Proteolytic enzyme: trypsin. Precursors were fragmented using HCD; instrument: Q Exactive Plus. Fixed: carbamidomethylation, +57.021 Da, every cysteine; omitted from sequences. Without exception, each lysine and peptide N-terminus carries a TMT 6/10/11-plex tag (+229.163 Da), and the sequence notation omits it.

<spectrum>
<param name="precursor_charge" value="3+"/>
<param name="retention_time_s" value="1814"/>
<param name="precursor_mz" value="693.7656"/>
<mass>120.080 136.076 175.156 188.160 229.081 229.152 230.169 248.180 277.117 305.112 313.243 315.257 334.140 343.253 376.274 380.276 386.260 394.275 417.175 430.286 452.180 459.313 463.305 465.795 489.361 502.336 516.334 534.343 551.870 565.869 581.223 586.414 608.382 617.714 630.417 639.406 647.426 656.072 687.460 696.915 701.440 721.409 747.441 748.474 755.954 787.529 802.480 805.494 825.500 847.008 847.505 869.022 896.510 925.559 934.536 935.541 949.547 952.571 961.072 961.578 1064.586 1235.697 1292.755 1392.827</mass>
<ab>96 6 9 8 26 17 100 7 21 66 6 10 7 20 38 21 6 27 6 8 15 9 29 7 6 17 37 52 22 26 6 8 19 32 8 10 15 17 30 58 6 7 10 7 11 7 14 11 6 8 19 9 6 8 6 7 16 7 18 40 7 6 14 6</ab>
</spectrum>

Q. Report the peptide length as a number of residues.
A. The peptide has 12 residues.

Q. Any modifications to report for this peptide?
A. No, nothing to report.

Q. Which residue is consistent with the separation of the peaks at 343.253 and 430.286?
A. It works out to 87.033, which fits serine (S) (residue mass 87.032).

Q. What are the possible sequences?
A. LSKPFVFDTKPL
Estimated probability: 99%
Other contenders: none

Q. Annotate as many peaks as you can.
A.
  120.080 imm F
  229.152 y2
  230.169 tag ion
  315.257 a1
  343.253 b1
  394.275 b3²⁺
  430.286 b2
  516.334 b5²⁺
  565.869 b6²⁺
  586.414 y3
  639.406 b7²⁺
  687.460 y4
  696.915 b8²⁺
  721.409 internal FDTK
  747.441 b9²⁺
  787.529 b3
  802.480 y5
  825.500 y10²⁺
  869.022 y11²⁺
  949.547 y6
  1292.755 y9
  1392.827 b8

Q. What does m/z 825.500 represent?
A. The ion at m/z 825.500 is y10²⁺, corresponding to the last 10 residues (KPFVFDTKPL), charge 2+.

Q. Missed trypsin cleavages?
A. The peptide contains none.